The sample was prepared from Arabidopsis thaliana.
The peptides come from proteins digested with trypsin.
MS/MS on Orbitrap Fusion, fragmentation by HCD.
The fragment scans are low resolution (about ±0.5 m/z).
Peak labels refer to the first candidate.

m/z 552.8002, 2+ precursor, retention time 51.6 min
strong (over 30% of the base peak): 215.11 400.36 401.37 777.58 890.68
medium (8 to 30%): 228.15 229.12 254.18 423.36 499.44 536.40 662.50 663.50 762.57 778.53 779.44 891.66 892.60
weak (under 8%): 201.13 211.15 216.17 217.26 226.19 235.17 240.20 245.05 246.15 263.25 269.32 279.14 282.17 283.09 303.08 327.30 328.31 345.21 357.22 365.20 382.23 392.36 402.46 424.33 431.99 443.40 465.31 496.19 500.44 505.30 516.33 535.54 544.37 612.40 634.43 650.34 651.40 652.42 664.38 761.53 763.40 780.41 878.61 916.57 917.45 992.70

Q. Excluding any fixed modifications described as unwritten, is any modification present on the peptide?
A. The answer is no.

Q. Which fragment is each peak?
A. [(400.36, "y4"), (499.44, "y5"), (662.50, "y6"), (777.58, "y7"), (890.68, "y8"), (215.11, "b2"), (328.31, "b3"), (443.40, "b4"), (401.37, "y4 isotope"), (663.50, "y6 isotope"), (778.53, "y7 isotope"), (891.66, "y8 isotope")]

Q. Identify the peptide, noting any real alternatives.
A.
1. DVIDYVPGVK (99%)

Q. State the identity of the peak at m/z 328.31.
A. The annotation at m/z 328.31 is b3, which stands for the first 3 residues (DVI), charge 1+.

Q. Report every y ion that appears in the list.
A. y4, y5, y6, y7 and y8.

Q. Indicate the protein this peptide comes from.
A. UDP-glycosyltransferase 86A1 (UGT86A1, Q9SJL0), residues 180 to 189; number of other genes with the same peptide: 3.

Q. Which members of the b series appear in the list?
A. b2, b3 and b4.